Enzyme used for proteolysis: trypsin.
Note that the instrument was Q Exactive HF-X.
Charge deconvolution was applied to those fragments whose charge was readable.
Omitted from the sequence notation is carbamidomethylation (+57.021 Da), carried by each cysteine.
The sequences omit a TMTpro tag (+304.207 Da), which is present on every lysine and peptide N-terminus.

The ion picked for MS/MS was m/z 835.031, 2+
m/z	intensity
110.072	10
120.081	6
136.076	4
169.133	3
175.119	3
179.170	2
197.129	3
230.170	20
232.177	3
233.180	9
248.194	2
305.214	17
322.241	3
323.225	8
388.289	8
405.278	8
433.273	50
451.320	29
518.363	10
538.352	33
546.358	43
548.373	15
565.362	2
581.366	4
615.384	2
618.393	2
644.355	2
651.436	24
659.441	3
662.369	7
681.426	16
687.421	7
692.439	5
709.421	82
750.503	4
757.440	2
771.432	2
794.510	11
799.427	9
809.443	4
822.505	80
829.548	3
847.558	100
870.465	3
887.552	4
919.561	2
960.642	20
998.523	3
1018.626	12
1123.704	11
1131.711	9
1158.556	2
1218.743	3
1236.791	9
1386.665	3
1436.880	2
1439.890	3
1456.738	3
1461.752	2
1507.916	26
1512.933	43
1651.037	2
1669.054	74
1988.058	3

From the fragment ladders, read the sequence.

Precursor record: m/z 835.031 | charge 2+ | neutral mass 1668.047 Da.

The y-ion series, read from the C-terminus, with a start of 19.018 (water plus a proton):
y1 451.320: +432.302 = K(+304.21)
y2 538.352: +87.032 = S
y3 651.436: +113.084 = L/I
y4 750.503: +99.067 = V
y5 847.558: +97.055 = P
y6 960.642: +113.084 = L/I
y7 1123.704: +163.062 = Y
y8 1236.791: +113.087 = L/I
From the last y ion to the intact peptide (MH+): 432.26 = Q with the terminal +304.21

b series, N-terminal residue first, counted from a proton (1.007):
b1 433.273: +432.266 = Q with the terminal +304.21
b2 546.358: +113.085 = L/I
b3 709.421: +163.063 = Y
b4 822.505: +113.084 = L/I
b5 919.561: +97.056 = P
b6 1018.626: +99.065 = V
b7 1131.711: +113.085 = L/I
b8 1218.743: +87.032 = S
Difference between MH+ less water and the last b ion: 432.30 = K(+304.21)

Match = QLYLPVLSK, mass (calc.) = 1668.047 Da. Caveat: nothing in these steps tells L from I.

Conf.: near certain
Annotated peaks:
- 847.558: y(5)
- 709.421: b(3)
- 822.505: b(4)
- 1669.054: precursor
- 433.273: b(1)
- 546.358: b(2)
- 538.352: y(2)
- 451.320: y(1)
- 651.436: y(3)
- 960.642: y(6)
- 305.214: tag ion
- 681.426: a(3)
- 1018.626: b(6)
- 1123.704: y(7)
- 794.510: a(4)
- 518.363: a(2)
- 1236.791: y(8)
- 1131.711: b(7)
- 405.278: a(1)
- 136.076: imm. Y
- 750.503: y(4)
- 829.548: y(5)-H2O
- 197.129: internal-PV
- 169.133: internal-PV-CO
- 1218.743: b(8)
- 919.561: b(5)